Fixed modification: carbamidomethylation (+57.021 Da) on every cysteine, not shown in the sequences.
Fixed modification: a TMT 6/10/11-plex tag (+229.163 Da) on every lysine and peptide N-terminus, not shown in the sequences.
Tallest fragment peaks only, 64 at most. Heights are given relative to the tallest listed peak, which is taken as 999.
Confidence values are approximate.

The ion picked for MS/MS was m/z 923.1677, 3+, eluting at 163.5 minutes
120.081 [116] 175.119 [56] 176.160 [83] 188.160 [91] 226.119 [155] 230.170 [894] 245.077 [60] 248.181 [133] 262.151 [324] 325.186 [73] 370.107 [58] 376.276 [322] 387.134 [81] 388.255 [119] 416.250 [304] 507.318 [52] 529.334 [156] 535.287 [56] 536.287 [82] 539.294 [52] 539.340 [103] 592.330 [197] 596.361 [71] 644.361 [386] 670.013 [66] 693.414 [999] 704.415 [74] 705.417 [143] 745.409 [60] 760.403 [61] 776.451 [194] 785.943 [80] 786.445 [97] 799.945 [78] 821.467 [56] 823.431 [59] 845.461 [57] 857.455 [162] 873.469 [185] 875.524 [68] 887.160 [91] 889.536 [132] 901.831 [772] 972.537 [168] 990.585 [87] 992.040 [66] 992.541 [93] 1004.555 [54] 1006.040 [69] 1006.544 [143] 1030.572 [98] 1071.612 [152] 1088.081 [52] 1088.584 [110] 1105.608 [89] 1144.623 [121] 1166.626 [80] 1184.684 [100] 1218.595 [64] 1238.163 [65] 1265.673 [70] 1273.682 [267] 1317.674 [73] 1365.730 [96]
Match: WLDTQVVLAM(ox)PYDTPVPGYK (0.99)
Precursor mass error: +3.8 ppm; Bond coverage: 16 of 19; From protein: Glycogen phosphorylase, brain form (PYGB, P11216); Protein's organism: Homo sapiens; Stretches of unproven order: A9-M10, P11-Y12, P15-V16
Annotated peaks:
230.170 → tag ion
376.276 → y1
388.255 → a1
416.250 → b1
529.334 → b2
539.340 → y2
596.361 → y3
644.361 → b3
693.414 → y4
745.409 → b4
873.469 → b5
889.536 → y6
901.831 → precursor-CH4SO^3
972.537 → b6
990.585 → y7
1071.612 → b7
1088.584 → y8-NH3
1105.608 → y8
1184.684 → b8
1365.730 → y10

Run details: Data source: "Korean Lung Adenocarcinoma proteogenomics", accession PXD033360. organism=Homo sapiens. Experimental condition: material: lung tissue; clinical group: never-smoker lung adenocarcinoma without EGFR or ALK alteration; extract: tryptic peptides, high-pH reversed-phase fraction, global proteome; fraction: 19. Peptides were produced with trypsin as the protease. Measured on Q Exactive (HCD).